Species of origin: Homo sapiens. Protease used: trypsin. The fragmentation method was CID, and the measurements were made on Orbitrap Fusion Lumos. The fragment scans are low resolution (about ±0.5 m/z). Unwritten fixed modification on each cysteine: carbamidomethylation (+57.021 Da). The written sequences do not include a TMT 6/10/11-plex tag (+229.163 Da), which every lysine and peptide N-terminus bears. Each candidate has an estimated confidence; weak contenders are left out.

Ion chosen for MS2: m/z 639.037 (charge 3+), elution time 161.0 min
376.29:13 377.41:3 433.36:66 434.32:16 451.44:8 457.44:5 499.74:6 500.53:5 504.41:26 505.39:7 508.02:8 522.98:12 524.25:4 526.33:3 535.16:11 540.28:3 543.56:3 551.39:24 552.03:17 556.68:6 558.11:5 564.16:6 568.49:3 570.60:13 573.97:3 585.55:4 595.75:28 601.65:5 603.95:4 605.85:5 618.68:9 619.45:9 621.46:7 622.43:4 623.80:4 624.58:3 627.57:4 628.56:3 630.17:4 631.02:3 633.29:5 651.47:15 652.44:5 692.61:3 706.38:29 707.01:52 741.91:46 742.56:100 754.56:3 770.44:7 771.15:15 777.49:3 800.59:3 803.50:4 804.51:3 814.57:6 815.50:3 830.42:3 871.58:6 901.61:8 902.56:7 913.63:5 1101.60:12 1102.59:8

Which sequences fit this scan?
LILACIMGYFAGK, probability 0.99

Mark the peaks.
376.29: y1, 377.41: y1 isotope, 433.36: y2, 434.32: y2 isotope, 457.44: b6++, 504.41: y3, 505.39: y3 isotope, 522.98: b7++, 551.39: b8++ or b3-H2O, 651.47: y4, 652.44: y4 isotope, 706.38: b10++, 741.91: b11++, 770.44: b12++, 800.59: b5, 814.57: y5, 815.50: y5 isotope, 871.58: y6, 913.63: b6, 1101.60: b8, 1102.59: b8 isotope